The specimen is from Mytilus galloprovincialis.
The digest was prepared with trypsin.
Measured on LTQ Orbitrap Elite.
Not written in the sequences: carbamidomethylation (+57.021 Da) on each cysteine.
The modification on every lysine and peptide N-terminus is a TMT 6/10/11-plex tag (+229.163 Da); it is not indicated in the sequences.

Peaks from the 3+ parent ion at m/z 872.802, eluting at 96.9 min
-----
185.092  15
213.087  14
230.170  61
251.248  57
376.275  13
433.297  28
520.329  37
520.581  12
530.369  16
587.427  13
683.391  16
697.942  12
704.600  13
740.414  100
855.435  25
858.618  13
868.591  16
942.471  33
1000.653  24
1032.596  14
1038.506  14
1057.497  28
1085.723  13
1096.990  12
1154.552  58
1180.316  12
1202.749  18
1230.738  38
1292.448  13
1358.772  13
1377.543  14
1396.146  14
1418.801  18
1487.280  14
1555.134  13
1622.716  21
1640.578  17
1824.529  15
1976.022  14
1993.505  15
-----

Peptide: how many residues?
18 residues long.

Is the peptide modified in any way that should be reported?
Yes - deamidation on N13.

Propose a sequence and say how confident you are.
1. KVTVNTEMTPDSN(deam)GYSGK 0.99

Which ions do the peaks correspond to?
185.092: PD-CO internal | 213.087: PD internal | 230.170: intact tag | 376.275: y1 | 433.297: y2 | 520.329: y3 | 587.427: b1 | 683.391: y4 | 740.414: y5 | 855.435: y6 | 942.471: y7 | 1000.653: b5 | 1057.497: y8 | 1154.552: y9 | 1202.749: a7 | 1230.738: b7